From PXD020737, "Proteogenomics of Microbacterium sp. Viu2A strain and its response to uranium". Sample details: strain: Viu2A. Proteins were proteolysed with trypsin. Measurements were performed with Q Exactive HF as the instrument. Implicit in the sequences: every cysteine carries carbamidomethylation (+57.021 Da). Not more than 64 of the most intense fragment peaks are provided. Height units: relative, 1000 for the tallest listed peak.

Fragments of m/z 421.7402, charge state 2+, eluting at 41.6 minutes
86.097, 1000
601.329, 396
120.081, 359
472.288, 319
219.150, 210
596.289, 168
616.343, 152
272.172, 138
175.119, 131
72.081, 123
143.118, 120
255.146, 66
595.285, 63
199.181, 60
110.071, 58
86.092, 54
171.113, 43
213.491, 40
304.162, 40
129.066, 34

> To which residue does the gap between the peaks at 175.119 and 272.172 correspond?
Gap 97.053: proline (P), residue mass 97.053.

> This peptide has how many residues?
8 residues in total.

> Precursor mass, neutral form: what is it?
Subtract 1.00728 from the m/z and multiply the result by 2: 841.466 Da.

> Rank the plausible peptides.
AGIESLPR
Certainty: strong, 95%

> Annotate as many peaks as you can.
86.097 = L/I immonium, 129.066 = b2, 143.118 = GI-CO internal, 171.113 = GI internal, 175.119 = y1, 255.146 = y2-NH3, 272.172 = y2, 472.288 = y4, 601.329 = y5

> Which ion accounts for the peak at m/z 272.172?
m/z 272.172 is assigned as y2, that is, the last 2 residues (PR), charge 1+.

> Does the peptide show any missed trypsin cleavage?
No missed sites.